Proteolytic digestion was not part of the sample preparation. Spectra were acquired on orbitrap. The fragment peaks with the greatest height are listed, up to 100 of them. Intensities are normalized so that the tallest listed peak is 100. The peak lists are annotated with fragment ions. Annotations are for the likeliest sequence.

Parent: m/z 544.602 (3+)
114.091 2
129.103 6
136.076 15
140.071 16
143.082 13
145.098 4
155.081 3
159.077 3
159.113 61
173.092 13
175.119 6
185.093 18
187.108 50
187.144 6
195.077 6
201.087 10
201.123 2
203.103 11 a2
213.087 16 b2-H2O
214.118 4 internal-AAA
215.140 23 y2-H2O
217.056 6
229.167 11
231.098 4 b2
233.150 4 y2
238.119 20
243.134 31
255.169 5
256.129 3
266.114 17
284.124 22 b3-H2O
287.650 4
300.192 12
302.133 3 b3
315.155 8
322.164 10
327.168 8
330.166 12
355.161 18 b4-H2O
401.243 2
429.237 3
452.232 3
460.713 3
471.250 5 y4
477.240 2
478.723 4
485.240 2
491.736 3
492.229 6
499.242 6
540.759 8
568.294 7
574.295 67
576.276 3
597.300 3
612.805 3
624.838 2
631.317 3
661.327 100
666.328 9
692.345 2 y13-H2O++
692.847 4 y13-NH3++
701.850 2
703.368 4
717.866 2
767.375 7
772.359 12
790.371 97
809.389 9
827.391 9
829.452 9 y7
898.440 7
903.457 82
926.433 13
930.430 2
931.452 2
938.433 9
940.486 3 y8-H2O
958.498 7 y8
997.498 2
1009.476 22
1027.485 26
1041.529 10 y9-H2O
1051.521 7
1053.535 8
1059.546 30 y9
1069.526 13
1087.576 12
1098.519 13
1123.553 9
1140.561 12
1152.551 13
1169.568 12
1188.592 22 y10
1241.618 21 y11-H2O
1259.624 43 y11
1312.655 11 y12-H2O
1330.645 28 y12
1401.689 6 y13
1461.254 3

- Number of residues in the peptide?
  15 residues long.

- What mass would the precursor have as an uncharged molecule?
  Applying (m/z − 1.00728) × 3 yields 1630.784 Da.

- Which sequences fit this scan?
  ETAAAETETRTHTLT (confidence 0.99)
Further peaks fit a co-eluting peptide: SVIESPSTNR, charge 2, m/z 545.28; its peaks: y1 at 175.119; b2 at 187.108; b3 at 300.192; b4 at 429.237; y4 at 477.240; y5 at 574.295; y6 at 661.327; y7 at 790.371; y8 at 903.457